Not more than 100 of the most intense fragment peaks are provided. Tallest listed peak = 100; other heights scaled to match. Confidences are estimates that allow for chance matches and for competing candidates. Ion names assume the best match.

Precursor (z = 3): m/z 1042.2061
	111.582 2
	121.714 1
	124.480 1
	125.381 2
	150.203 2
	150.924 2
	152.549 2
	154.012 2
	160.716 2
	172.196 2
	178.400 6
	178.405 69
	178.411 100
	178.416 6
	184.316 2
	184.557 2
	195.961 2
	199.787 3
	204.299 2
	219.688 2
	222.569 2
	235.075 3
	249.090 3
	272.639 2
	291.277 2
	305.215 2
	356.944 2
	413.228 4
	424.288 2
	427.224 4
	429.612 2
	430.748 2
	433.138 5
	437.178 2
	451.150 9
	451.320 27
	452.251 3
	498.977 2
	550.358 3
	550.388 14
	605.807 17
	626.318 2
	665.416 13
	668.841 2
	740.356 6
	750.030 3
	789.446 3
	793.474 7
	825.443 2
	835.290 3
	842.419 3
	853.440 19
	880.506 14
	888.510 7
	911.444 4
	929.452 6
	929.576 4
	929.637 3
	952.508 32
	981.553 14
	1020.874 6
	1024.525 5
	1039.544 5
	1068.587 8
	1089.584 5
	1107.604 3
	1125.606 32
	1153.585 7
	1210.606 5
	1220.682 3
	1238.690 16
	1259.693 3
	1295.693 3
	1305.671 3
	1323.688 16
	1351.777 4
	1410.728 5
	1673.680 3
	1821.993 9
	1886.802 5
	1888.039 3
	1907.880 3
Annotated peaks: internal SM(ox) = 235.075; internal M(ox)T = 249.090; whole tag = 305.215; internal SM(ox)TD = 451.150; y_1+ = 451.320; b_1+ = 452.251; y_2+ = 550.388; b_3+ = 626.318; y_3+ = 665.416; b_4+ = 740.356; b_5-CH4SO+ = 789.446; y_4+ = 793.474; a_5+ = 825.443; b_5+ = 853.440; y_5+ = 880.506; b_6-CH4SO+ = 888.510; b_6+ = 952.508; y_6+ = 981.553; prec-CH4SO+++ = 1020.874; b_7+ = 1039.544; y_7+ = 1068.587; b_8-CH4SO+ = 1089.584; y_8-H2O+ = 1107.604; y_8+ = 1125.606; b_8+ = 1153.585; b_9+ = 1210.606; y_9-H2O+ = 1220.682; y_9+ = 1238.690; b_10-CH4SO+ = 1259.693; a_10+ = 1295.693; b_10-H2O+ = 1305.671; b_10+ = 1323.688; y_10+ = 1351.777; b_11+ = 1410.728
Likeliest peptide: (tmtpro)-M(ox)SSNIVSNGISM(ox)TDILGSTSQDVK(tmtpro) - 0.99
Formula: C117[13C]14H224N30[15N]4O48S2; Calculated mass: 3123.5925 Da; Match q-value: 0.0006; Species: Homo sapiens; Measured neutral mass: 3123.596 Da; Residues the ladder does not order: M12-D14

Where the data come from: The sample analysed here came from Homo sapiens. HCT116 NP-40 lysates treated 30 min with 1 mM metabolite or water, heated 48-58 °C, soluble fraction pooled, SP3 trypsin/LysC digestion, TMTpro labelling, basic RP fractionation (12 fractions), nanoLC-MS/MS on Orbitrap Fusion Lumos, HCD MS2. Conditions of this sample: strain: HCT116; material: cell lysate; extract: soluble fraction after 48-58 °C heat gradient; multiplexed treatments: water control, O-acetyl-ADP-ribose, ADP-ribose, nicotinamide, NAD, AMP (1 mM each). Protein digestion was performed with trypsin. The spectra come from Orbitrap Fusion Lumos, and fragmentation was by HCD.